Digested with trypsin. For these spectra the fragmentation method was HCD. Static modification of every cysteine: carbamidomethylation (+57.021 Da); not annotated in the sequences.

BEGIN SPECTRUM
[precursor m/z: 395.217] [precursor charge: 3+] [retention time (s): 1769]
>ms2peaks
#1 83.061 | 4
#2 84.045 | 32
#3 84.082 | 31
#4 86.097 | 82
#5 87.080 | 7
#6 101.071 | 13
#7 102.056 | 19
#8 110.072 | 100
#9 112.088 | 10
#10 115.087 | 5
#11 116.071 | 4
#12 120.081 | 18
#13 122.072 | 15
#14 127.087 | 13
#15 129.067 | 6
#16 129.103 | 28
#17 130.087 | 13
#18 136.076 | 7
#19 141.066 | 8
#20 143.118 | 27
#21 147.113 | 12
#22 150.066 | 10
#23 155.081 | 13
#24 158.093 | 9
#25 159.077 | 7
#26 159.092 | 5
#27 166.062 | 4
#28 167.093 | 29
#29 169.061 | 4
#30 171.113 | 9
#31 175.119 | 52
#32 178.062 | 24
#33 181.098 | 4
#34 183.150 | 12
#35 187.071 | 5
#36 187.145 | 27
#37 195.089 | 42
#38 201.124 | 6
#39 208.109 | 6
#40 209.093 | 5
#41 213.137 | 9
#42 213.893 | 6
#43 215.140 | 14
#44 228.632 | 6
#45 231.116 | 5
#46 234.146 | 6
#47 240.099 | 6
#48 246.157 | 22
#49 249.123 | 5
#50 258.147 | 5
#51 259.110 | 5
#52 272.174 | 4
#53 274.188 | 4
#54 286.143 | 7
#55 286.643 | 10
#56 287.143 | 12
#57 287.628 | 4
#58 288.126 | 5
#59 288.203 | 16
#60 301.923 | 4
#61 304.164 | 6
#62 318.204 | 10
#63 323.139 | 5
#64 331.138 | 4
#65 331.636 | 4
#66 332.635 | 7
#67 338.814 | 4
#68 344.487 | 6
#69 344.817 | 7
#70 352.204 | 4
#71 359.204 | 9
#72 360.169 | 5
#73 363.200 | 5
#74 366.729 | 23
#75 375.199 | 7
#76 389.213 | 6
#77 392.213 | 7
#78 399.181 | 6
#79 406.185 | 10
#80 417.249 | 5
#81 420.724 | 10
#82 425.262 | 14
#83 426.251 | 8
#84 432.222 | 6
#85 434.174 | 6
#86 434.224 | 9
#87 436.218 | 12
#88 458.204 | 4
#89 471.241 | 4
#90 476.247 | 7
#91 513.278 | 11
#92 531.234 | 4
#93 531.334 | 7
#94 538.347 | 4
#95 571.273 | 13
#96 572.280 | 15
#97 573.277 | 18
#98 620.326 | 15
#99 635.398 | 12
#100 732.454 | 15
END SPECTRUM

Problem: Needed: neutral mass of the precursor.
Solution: Take the m/z, subtract 1.00728, multiply what remains by 3, and you get 1182.629 Da.

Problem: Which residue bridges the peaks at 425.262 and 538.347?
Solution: The separation is 113.085, consistent with leucine or isoleucine (L/I) at residue mass 113.084.

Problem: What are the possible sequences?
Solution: EGAGHPPLHLR [99%]

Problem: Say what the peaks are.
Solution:
immonium E-H2O: 84.045
immonium L/I: 86.097
a1: 102.056
immonium H: 110.072
immonium R-NH3: 112.088
y1-NH3: 158.093
a2: 159.077
b2-H2O: 169.061
y1: 175.119
b2: 187.071
y3++: 213.137
b3-H2O: 240.099
y2: 288.203
y5++: 318.204
y10+++: 352.204
y6++: 366.729
prec-H2O+++: 389.213
y3: 425.262
b5-H2O: 434.174
b6-H2O: 531.234
y4: 538.347
y5: 635.398
y6: 732.454